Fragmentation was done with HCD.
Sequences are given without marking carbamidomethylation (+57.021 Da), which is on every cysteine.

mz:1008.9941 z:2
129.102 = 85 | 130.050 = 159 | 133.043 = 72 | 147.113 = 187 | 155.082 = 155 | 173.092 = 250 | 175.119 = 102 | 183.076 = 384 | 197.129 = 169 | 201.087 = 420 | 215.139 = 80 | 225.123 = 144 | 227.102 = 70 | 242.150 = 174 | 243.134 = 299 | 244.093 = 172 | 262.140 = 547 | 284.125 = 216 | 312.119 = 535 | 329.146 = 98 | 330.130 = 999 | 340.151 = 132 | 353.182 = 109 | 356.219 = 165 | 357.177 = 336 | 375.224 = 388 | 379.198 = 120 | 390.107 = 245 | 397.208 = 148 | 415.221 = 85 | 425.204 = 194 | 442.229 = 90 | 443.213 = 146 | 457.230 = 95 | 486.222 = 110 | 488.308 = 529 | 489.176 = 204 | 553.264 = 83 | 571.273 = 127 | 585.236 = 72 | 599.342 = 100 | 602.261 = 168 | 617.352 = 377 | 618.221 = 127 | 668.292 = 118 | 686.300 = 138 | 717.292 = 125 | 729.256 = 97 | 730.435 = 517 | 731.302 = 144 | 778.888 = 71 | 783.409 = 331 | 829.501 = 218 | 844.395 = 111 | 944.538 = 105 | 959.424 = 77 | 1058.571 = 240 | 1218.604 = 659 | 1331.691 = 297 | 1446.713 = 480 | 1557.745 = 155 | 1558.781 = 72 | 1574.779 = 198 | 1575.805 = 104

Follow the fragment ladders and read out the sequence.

A neutral mass of 2015.974 Da follows from the precursor at m/z 1008.9941 with charge 2+.

The y ions, taken from the C-terminus, build up from water plus a proton (19.018):
y1 147.113: +128.095 = K
y2 262.140: +115.027 = D
y3 375.224: +113.084 = L/I
y4 488.308: +113.084 = L/I
y5 617.352: +129.044 = E
y6 730.435: +113.083 = L/I
y7 829.501: +99.066 = V
y8 944.538: +115.037 = D
y9 1058.571: +114.033 = N
y10 1218.604: +160.033 = C(+57.02)
y11 1331.691: +113.087 = L/I
y12 1446.713: +115.022 = D
y13 1574.779: +128.066 = Q
Step from the last y ion to MH+: 442.20 = an unread stretch

b-ion ladder, read starting at the N-terminus, from a single proton (1.007):
b2 201.087: +200.080 = a gap that fits A + E (order open)
b3 330.130: +129.043 = E
b4 443.213: +113.083 = L/I
b5 571.273: +128.060 = Q
b6 686.300: +115.027 = D

What the steps support is {200.080}ELQDLCNDVLELLDK; they leave the rest open. L is written for L/I.

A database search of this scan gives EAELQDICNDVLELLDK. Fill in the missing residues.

200.080 Da is EA, whose residues add up to 200.080.
Whole peptide: calculated 2015.972 Da, measured 2015.974.

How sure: 99%
Peak identities:
- y1-H2O, 129.102
- immonium C(cam), 133.043
- y1, 147.113
- a2, 173.092
- b2-H2O, 183.076
- b2, 201.087
- int. EL-CO, 215.139
- int. EL-H2O, 225.123
- int. LQ, 242.150
- int. EL, 243.134
- int. QD, 244.093
- y2, 262.140
- b3-H2O, 312.119
- int. NDV, 329.146
- b3, 330.130
- int. LEL, 356.219
- int. LQD, 357.177
- y3, 375.224
- int. CND, 390.107
- a4, 415.221
- b4-H2O, 425.204
- int. AELQ, 442.229
- b4, 443.213
- int. DVLE, 457.230
- int. ELQD, 486.222
- y4, 488.308
- int. CNDV, 489.176
- b5-H2O, 553.264
- b5, 571.273
- y5-H2O, 599.342
- y5, 617.352
- b6-H2O, 668.292
- b6, 686.300
- y6, 730.435
- y13-H2O^2, 778.888
- y7, 829.501
- y8, 944.538
- y9, 1058.571
- y10, 1218.604
- y11, 1331.691
- y12, 1446.713
- y13-NH3, 1557.745
- y13, 1574.779